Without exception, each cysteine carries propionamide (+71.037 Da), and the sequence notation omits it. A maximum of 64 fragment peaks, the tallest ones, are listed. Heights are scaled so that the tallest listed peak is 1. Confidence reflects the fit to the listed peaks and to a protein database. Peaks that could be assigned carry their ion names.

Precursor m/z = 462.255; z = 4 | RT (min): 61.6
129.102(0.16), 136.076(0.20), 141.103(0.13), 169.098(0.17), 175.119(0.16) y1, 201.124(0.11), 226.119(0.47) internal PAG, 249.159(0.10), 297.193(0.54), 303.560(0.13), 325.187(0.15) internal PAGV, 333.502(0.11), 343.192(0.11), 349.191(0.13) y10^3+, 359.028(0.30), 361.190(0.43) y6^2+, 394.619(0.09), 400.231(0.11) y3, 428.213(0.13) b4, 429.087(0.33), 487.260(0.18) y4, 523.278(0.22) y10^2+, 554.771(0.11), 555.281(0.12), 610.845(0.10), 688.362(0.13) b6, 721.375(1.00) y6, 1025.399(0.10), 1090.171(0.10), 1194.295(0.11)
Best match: QGEIFLLPAGVPHSPQR, probability 90%
Monoisotopic mass: 1844.9897 Da; Bond coverage: 7 of 16; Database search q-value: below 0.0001; Source protein: 3-hydroxyanthranilate 3,4-dioxygenase (HAAO, Q0VCA8); Position in protein: 79-95; Precursor neutral mass: 1844.991 Da

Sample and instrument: Sample from Bos taurus. Sample conditions: strain: German Holstein; material: kidney cortex and medulla; medium: total mixed ration, 15% crude protein. The protein sample was treated with trypsin for digestion. Instrument for these spectra: Q Exactive HF.